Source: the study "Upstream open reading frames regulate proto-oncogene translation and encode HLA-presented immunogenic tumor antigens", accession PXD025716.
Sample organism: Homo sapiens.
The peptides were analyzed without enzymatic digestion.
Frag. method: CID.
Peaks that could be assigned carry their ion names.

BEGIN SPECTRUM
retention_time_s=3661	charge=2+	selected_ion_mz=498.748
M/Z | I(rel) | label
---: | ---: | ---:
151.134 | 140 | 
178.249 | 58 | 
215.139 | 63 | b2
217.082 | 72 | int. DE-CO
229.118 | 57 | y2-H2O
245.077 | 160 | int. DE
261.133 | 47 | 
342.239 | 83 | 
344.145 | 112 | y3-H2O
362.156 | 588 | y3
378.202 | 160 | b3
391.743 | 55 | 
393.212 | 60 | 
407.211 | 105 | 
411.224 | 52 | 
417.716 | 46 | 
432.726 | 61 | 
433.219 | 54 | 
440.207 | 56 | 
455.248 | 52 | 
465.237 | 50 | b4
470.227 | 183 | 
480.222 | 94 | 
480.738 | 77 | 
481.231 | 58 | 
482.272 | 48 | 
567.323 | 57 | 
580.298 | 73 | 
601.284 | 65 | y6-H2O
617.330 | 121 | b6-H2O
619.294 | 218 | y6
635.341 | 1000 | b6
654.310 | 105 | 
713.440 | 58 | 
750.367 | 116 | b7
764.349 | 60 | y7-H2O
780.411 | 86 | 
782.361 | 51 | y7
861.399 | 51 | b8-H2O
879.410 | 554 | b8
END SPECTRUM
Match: TLYSGLDEV
Confidence: near certain, 99%
Mods: none
Molecular formula: C44H69N9O17
Monoisotopic mass: 995.4811 Da
Intensity explained: 67%
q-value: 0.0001
From protein: Cyclic AMP-dependent transcription factor ATF-6 beta (ATF6B, Q99941)
Position in protein: 33-41
Protein's organism: Homo sapiens
Order not shown by the fragments: T1-L2, G5-L6